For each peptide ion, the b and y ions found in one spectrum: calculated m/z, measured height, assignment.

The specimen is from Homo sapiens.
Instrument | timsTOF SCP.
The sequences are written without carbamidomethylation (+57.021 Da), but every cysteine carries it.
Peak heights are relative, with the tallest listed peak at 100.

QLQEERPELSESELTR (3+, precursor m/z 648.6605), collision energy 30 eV
370.208	27	b(3)
389.251	58	y(3)
392.701	61	b(6) 2+
411.204	57	y(7) 2+
499.251	35	b(4)
518.293	100	y(4)
562.291	46	b(9) 2+
580.793	51	y(10) 2+
605.325	39	y(5)
605.807	48	b(10) 2+
658.844	54	y(11) 2+
723.365	73	y(12) 2+
734.368	28	y(6)
787.886	79	y(13) 2+
821.400	18	y(7)
851.916	85	y(14) 2+
908.458	40	y(15) 2+
934.484	35	y(8)
1063.527	20	y(9)

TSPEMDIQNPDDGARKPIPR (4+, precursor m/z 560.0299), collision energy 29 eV
385.256	31	y(3)
415.182	45	b(4)
447.785	63	y(8) 2+
482.309	17	y(4)
505.299	36	y(9) 2+
546.223	30	b(5)
562.812	47	y(10) 2+
610.404	23	y(5)
611.339	100	y(11) 2+
661.250	42	b(6)
668.360	26	y(12) 2+
732.389	31	y(13) 2+
774.334	31	b(7)
788.931	37	y(14) 2+
846.445	24	y(15) 2+
894.563	21	y(8)
902.392	13	b(8)
911.965	37	y(16) 2+
976.486	3	y(17) 2+

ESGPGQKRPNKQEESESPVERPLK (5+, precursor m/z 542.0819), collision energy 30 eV
260.197	40	y(2)
419.761	100	y(7) 2+
463.277	9	y(8) 2+
513.351	32	y(4)
571.314	39	y(10) 2+
590.315	47	b(11) 2+
635.836	33	y(11) 2+
642.393	42	y(5)
741.462	45	y(6)
826.903	74	b(15) 2+
838.515	19	y(7)

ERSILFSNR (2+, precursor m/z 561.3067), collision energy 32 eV
286.151	70	b(2)
376.194	58	y(3)
486.267	76	b(4)
523.262	48	y(4)
599.351	85	b(5)
636.346	16	y(5)
746.420	80	b(6)
749.430	90	y(6)
833.452	62	b(7)
836.462	100	y(7)
947.495	18	b(8)